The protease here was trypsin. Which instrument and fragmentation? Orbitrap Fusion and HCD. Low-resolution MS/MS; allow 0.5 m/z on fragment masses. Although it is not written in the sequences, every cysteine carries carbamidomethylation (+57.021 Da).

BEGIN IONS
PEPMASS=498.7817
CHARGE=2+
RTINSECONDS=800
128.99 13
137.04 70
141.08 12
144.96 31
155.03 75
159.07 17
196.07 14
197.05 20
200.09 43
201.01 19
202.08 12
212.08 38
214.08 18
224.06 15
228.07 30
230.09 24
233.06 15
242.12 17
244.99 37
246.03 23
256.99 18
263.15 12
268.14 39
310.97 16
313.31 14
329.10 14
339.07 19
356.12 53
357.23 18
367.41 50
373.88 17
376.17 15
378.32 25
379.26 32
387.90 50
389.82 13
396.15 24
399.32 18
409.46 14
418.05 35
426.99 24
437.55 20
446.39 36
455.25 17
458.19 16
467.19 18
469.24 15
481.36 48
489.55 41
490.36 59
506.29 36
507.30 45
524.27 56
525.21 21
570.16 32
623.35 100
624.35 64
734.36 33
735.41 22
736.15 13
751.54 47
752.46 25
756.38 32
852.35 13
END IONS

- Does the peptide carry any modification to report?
  Yes, namely a heavy SILAC label on K9.

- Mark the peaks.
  [(155.03, "y1"), (268.14, "y2"), (396.15, "y3"), (524.27, "y4"), (623.35, "y5"), (751.54, "y6"), (376.17, "y6(2+)"), (852.35, "y7"), (426.99, "y7(2+)"), (144.96, "b2"), (246.03, "b3"), (137.04, "y1-18"), (228.07, "b3-18"), (356.12, "b4-18"), (455.25, "y8(2+) or b5-18"), (489.55, "precursor-18(2+)"), (357.23, "b4-18 13C"), (525.21, "y4 13C"), (752.46, "y6 13C")]

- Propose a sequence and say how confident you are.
  SGTQVQQIK[Label:13C(6)15N(2)]
Estimated probability: 99%
Runners-up: none in contention